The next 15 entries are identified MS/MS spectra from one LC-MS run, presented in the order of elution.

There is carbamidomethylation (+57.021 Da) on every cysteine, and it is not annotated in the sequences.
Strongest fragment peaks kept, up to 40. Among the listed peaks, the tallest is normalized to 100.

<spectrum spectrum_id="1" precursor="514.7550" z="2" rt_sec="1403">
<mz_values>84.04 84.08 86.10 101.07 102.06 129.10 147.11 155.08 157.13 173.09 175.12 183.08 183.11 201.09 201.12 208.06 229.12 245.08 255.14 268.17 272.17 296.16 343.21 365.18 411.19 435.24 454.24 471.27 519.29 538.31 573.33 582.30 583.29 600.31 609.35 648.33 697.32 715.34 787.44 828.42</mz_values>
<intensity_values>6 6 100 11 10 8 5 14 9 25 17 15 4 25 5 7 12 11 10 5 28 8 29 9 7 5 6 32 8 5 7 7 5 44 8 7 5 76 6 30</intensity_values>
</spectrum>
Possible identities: {"EALDEQAPR": 0.99}
Molecular formula: C42H69N13O17
Error: +2.0 ppm
Share of listed intensity explained: 82%
Marked peaks: 84.04 = imm. E-H2O, 86.10 = imm. L/I, 101.07 = imm. Q, 102.06 = a1, 173.09 = a2, 175.12 = y1, 183.08 = b2-H2O, 201.09 = b2, 201.12 = int(LD-CO), 229.12 = int(LD), 245.08 = int(DE), 255.14 = y2-NH3, 272.17 = y2, 296.16 = b3-H2O, 343.21 = y3, 411.19 = b4-H2O, 454.24 = y4-NH3, 471.27 = y4, 582.30 = y5-H2O, 583.29 = y5-NH3, 600.31 = y5, 697.32 = y6-H2O, 715.34 = y6, 828.42 = y7

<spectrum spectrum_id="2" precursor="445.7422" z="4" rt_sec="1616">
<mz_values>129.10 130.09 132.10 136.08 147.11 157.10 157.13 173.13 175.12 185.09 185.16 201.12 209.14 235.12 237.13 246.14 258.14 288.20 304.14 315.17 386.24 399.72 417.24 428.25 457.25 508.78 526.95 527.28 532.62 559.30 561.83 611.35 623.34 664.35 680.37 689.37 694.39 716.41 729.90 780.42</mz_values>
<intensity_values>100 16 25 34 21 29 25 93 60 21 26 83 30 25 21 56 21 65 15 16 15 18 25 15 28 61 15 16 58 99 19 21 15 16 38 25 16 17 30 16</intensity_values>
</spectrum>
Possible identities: {"SPHVNKTSRDQLEIR": 0.99}
Molecular formula: C74H126N26O25
Error: +0.5 ppm
Share of listed intensity explained: 40%
From protein: Small ribosomal subunit protein uS10 (rpsJ, A0A081V0Y7)
Protein positions: 54-68
Marked peaks: 157.10 = a2, 175.12 = y1, 185.09 = b2, 288.20 = y2, 304.14 = b3-H2O, 399.72 = y13 4+, 417.24 = y3, 508.78 = y8 2+, 532.62 = y13 3+, 559.30 = y9 2+, 623.34 = y10 2+, 680.37 = y11 2+, 729.90 = y12 2+

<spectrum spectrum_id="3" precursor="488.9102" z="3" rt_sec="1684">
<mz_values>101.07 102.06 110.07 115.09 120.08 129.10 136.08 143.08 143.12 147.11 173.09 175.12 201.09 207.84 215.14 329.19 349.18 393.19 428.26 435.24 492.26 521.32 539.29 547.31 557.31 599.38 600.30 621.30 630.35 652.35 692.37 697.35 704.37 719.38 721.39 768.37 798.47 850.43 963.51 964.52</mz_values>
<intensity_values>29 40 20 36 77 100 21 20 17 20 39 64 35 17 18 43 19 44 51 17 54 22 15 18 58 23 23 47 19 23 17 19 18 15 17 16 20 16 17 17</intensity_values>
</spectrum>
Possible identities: {"VKENEPFEVAM(+15.99)R": 0.99}
Molecular formula: C63H101N17O21S
Error: +0.6 ppm
Share of listed intensity explained: 48%
Marked peaks: 102.06 = imm. E, 120.08 = imm. F, 175.12 = y1, 329.19 = y3-CH4SO, 349.18 = b6 2+, 393.19 = y3, 428.26 = y4-CH4SO, 492.26 = y4, 557.31 = y5-CH4SO, 600.30 = b5, 621.30 = y5, 697.35 = b6, 704.37 = y6-CH4SO, 768.37 = y6

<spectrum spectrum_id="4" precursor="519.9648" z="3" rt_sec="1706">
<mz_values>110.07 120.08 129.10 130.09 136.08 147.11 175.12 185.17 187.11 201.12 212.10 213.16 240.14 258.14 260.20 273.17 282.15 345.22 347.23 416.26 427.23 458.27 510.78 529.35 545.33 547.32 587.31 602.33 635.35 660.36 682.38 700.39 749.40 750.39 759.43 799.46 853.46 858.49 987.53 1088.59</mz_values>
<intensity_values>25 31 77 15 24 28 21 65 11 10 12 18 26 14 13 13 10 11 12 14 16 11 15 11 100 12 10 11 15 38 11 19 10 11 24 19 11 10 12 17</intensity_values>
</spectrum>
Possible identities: {"VIEKTEVVDPTTVK": 0.99}
Molecular formula: C69H120N16O24
Error: +4.1 ppm
Share of listed intensity explained: 65%
From protein: Glutathione-binding protein GsiB (DM43_1087, A0AA88YXM1)
Protein positions: 138-151
Marked peaks: 129.10 = y1-H2O, 130.09 = y1-NH3, 147.11 = y1, 185.17 = a2, 201.12 = int(TV), 213.16 = b2, 240.14 = int(EK-H2O), 258.14 = int(EK), 273.17 = y5 2+, 347.23 = y3, 458.27 = int(KTEV), 545.33 = y5, 660.36 = y6, 682.38 = b6-H2O, 700.39 = b6, 759.43 = y7, 799.46 = b7, 858.49 = y8, 987.53 = y9, 1088.59 = y10

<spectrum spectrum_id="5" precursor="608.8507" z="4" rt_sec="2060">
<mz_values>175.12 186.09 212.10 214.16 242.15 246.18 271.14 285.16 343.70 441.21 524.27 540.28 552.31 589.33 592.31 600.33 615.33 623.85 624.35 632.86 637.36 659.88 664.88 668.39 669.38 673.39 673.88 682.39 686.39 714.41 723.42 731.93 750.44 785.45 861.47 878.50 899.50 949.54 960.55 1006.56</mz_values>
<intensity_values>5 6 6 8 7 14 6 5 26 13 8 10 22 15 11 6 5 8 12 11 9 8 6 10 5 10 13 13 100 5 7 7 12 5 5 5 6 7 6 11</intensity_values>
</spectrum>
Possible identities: {"QLVSHKSITVNGVVANVPSQQVK": 0.90}
Molecular formula: C106H182N32O33
Error: +7.8 ppm
Share of listed intensity explained: 67%
Marked peaks: 186.09 = int(AN), 214.16 = a2, 242.15 = b2, 246.18 = y2, 271.14 = int(VNG), 285.16 = int(VAN), 343.70 = y6 2+, 441.21 = int(PSQQ), 540.28 = int(PSQQV), 589.33 = y5, 623.85 = b12-H2O 2+, 624.35 = b12-NH3 2+, 632.86 = b12 2+, 673.39 = b13-H2O 2+, 673.88 = b13-NH3 2+, 682.39 = b13 2+, 686.39 = y6, 723.42 = b14-NH3 2+, 731.93 = b14 2+, 785.45 = y7, 899.50 = y8

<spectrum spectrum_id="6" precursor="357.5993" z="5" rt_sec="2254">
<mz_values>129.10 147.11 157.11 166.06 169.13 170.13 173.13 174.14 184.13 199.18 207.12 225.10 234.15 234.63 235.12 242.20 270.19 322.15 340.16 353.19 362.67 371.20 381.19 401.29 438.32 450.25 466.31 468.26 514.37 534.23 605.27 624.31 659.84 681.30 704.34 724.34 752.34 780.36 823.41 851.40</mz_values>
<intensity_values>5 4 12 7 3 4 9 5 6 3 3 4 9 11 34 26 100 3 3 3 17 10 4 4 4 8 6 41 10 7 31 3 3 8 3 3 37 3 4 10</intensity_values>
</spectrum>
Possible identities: {"RIPVAFRDDFVPHSK": 0.99}
Molecular formula: C82H126N24O21
Error: +4.0 ppm
Share of listed intensity explained: 62%
Marked peaks: 129.10 = y1-H2O, 147.11 = y1, 184.13 = b3 2+, 207.12 = int(PH-CO), 225.10 = int(HS), 234.15 = y2, 234.63 = y4 2+, 235.12 = int(PH), 242.20 = a2, 270.19 = b2, 322.15 = int(PHS), 353.19 = y3-H2O, 371.20 = y3, 438.32 = a4, 450.25 = y4-H2O, 466.31 = b4, 468.26 = y4, 534.23 = int(FRDD), 624.31 = y10 2+, 659.84 = y11 2+

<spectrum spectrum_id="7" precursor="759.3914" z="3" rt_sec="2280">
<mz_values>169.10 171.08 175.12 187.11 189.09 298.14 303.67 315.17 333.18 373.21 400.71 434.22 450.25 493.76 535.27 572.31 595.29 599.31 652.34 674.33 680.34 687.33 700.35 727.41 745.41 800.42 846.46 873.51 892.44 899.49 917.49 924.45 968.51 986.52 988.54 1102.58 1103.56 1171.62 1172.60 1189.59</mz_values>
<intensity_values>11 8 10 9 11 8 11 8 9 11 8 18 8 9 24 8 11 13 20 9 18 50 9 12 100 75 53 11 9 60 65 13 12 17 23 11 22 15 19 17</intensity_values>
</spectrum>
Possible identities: {"KADGSLDIVSTSNAATPLTTADK": 0.99}
Molecular formula: C95H162N26O38
Error: -0.9 ppm
Share of listed intensity explained: 79%
Marked peaks: 169.10 = int(VS-H2O), 171.08 = int(ST-H2O), 187.11 = int(VS), 189.09 = int(ST), 298.14 = b3-NH3, 315.17 = b3, 333.18 = y3, 373.21 = y7 2+, 400.71 = b8 2+, 434.22 = y4, 450.25 = b9 2+, 493.76 = b10 2+, 535.27 = y5, 572.31 = b6, 599.31 = int(PLTTAD), 680.34 = b14 2+, 687.33 = b7, 727.41 = y7-H2O, 745.41 = y7, 800.42 = b8, 846.46 = y8, 899.49 = b9, 917.49 = y9, 968.51 = b10-H2O, 986.52 = b10, 988.54 = y10, 1102.58 = y11

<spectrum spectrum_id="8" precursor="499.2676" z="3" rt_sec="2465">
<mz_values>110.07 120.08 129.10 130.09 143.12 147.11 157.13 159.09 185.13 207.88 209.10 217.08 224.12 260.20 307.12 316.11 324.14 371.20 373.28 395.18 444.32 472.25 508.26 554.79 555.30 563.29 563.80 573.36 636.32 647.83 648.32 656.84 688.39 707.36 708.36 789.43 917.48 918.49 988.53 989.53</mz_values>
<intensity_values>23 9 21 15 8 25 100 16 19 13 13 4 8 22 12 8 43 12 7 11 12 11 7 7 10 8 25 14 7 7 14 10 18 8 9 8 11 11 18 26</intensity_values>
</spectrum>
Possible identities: {"ALWHAGATDEALLK": 0.99}
Molecular formula: C68H106N18O20
Error: -1.4 ppm
Share of listed intensity explained: 74%
Marked peaks: 110.07 = imm. H, 129.10 = y1-H2O, 130.09 = y1-NH3, 147.11 = y1, 157.13 = a2, 159.09 = imm. W, 185.13 = b2, 209.10 = int(HA), 217.08 = int(TD), 260.20 = y2, 316.11 = int(DEA), 324.14 = int(WH), 371.20 = b3, 373.28 = y3, 395.18 = int(WHA), 444.32 = y4, 508.26 = b4, 563.29 = y11 2+, 573.36 = y5, 636.32 = b6, 647.83 = y12-NH3 2+, 688.39 = y6, 707.36 = b7, 789.43 = y7, 917.48 = y9, 918.49 = y9 isotope, 988.53 = y10

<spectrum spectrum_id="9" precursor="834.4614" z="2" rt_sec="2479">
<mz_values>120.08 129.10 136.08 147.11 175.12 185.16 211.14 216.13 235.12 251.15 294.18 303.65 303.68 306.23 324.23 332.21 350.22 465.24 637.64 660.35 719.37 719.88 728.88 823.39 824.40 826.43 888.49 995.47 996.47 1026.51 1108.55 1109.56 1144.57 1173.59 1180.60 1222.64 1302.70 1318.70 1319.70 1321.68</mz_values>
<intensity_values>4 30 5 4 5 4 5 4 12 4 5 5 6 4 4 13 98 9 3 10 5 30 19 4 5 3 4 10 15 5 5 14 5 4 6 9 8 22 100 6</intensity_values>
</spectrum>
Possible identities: {"VLHPLLTATQEGNFK": 0.99}
Molecular formula: C76H122N20O22
Error: +2.4 ppm
Share of listed intensity explained: 52%
Marked peaks: 120.08 = imm. F, 129.10 = y1-H2O, 147.11 = y1, 185.16 = a2, 211.14 = int(PL), 235.12 = int(HP), 251.15 = int(LH), 294.18 = y2, 324.23 = int(PLL), 332.21 = b3-H2O, 350.22 = b3, 465.24 = y4, 719.37 = y13-H2O 2+, 719.88 = y13-NH3 2+, 823.39 = y7, 995.47 = y9, 1108.55 = y10, 1318.70 = y12

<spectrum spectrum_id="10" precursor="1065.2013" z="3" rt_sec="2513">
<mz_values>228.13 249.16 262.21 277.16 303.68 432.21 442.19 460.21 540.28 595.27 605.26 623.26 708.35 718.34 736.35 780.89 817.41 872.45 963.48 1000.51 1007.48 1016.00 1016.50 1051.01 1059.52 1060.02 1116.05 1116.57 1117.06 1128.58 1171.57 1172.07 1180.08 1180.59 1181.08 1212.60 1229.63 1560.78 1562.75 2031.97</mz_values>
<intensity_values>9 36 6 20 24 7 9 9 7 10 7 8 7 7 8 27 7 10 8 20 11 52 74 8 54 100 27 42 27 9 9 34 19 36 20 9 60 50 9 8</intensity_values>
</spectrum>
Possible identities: {"IYSDSGIVQISPSATNPAYTQQGFKTTYR": 0.90}
Molecular formula: C142H217N37O47
Error: +2.9 ppm
Share of listed intensity explained: 74%
Marked peaks: 228.13 = int(VQ), 249.16 = a2, 277.16 = b2, 540.28 = y4, 595.27 = a6, 605.26 = b6-H2O, 623.26 = b6, 718.34 = b7-H2O, 736.35 = b7, 780.89 = y13 2+, 817.41 = b8-H2O, 872.45 = y7, 963.48 = b9, 1000.51 = y8, 1007.48 = y18-NH3 2+, 1016.00 = y18 2+, 1016.50 = y18 2+ isotope, 1051.01 = y19-NH3 2+, 1059.52 = y19 2+, 1060.02 = y19 2+ isotope, 1116.05 = y20 2+, 1128.58 = y9, 1171.57 = y21-NH3 2+, 1180.08 = y21 2+, 1212.60 = y10-NH3, 1229.63 = y10, 1560.78 = y13

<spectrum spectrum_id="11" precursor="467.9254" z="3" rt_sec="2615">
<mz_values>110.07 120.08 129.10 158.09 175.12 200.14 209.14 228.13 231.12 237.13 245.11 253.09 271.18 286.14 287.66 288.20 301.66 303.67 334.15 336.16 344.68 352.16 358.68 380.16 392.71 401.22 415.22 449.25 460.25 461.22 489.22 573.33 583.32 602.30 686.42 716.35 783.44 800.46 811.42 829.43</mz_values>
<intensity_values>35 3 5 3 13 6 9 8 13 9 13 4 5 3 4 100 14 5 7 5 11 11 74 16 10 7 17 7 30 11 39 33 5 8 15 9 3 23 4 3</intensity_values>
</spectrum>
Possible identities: {"WFPIDGIERLR": 0.90}
Molecular formula: C66H100N18O16
Error: -1.5 ppm
Share of listed intensity explained: 28%
From protein: NUDIX domain protein (DM43_1230, A0AA88YU33)
Protein positions: 111-121
Marked peaks: 120.08 = imm. F, 158.09 = y1-NH3, 175.12 = y1, 271.18 = y2-NH3, 286.14 = int(IDG), 288.20 = y2, 334.15 = b2, 686.42 = y5, 716.35 = b6, 811.42 = b7-H2O, 829.43 = b7

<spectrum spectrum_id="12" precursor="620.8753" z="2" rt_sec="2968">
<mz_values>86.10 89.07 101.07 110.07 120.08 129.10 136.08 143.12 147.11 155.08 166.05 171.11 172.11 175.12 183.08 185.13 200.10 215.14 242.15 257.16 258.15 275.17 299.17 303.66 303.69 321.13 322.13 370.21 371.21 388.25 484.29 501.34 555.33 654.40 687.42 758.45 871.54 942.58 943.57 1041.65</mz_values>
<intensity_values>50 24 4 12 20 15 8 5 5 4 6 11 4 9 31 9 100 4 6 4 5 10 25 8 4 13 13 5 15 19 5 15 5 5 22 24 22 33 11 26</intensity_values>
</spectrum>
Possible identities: {"AQVALAWLLQK": 0.99}
Molecular formula: C59H97N15O14
Error: +1.7 ppm
Share of listed intensity explained: 76%
Marked peaks: 86.10 = imm. L/I, 101.07 = imm. Q, 129.10 = y1-H2O, 143.12 = int(VA-CO), 147.11 = y1, 171.11 = int(VA), 172.11 = a2, 183.08 = b2-NH3, 185.13 = int(AL), 200.10 = b2, 242.15 = int(LQ), 257.16 = y2-H2O, 258.15 = y2-NH3, 275.17 = y2, 299.17 = b3, 370.21 = b4, 371.21 = int(LAW), 388.25 = y3, 484.29 = int(LAWL), 501.34 = y4, 687.42 = y5, 758.45 = y6, 871.54 = y7, 942.58 = y8, 1041.65 = y9

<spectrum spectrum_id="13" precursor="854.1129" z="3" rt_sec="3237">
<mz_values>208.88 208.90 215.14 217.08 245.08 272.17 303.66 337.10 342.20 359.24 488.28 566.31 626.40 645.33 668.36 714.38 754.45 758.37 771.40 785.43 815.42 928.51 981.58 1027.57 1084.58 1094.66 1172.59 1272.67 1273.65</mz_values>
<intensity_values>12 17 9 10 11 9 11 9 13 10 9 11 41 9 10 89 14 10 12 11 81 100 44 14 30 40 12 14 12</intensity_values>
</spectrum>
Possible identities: {"TDLDKLVM(+15.99)NIETSGVITPEEAIR": 0.90}
Molecular formula: C109H186N28O40S
Error: +2.6 ppm
Share of listed intensity explained: 59%
Marked peaks: 215.14 = int(IT), 217.08 = b2, 359.24 = y3, 488.28 = y4, 668.36 = b6-H2O, 714.38 = y6, 758.37 = b14-H2O 2+, 785.43 = b7, 815.42 = y7, 928.51 = y8, 1027.57 = y9, 1084.58 = y10, 1272.67 = y12

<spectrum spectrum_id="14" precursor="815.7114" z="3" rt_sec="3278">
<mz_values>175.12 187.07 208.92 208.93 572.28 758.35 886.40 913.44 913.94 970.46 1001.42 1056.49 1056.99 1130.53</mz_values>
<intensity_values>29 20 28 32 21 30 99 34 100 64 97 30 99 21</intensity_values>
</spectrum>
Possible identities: {"DAFGDNPVLRDMLDAGGEYAYR": 0.90}
Molecular formula: C106H157N29O36S
Error: +2.3 ppm
Share of listed intensity explained: 60%
Marked peaks: 175.12 = y1, 187.07 = b2, 572.28 = y4, 758.35 = y6, 886.40 = y8, 913.44 = y16 2+, 970.46 = y17 2+, 1001.42 = y9, 1056.49 = y19 2+

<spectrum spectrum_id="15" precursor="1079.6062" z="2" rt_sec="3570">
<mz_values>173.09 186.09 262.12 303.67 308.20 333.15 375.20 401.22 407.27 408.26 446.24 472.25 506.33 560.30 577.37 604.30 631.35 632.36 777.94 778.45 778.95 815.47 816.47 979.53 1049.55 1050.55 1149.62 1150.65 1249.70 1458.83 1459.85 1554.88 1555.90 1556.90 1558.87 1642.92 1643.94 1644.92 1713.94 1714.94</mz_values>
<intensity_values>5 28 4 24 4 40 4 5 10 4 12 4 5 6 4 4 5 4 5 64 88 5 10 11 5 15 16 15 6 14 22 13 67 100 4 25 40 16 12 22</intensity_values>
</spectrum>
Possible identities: {"ANFLASPPLVVAYAIAGNITR": 0.90}
Molecular formula: C100H160N26O27
Error: +1.5 ppm
Share of listed intensity explained: 17%
Marked peaks: 186.09 = b2, 333.15 = b3, 446.24 = b4, 560.30 = y5, 604.30 = b6, 631.35 = y6, 777.94 = y15 2+, 815.47 = y8, 1049.55 = y10, 1554.88 = y15

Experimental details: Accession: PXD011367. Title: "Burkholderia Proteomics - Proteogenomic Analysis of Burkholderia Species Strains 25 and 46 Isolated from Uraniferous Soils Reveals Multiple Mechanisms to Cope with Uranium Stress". Organism(s): Burkholderia sp. H5.7(2011). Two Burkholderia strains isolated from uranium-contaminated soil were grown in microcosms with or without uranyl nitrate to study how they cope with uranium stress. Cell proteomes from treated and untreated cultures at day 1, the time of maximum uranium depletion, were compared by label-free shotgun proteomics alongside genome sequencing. Conditions of this sample: strain: SRS-46; genome: SAMN08567954; material: cells; treatment: uranyl nitrate; dose: 1000 µM uranium; time: 1 day; medium: 4 M medium with 0.04% yeast extract. Proteins were subjected to digestion with trypsin. Acquisition instrument: Q Exactive.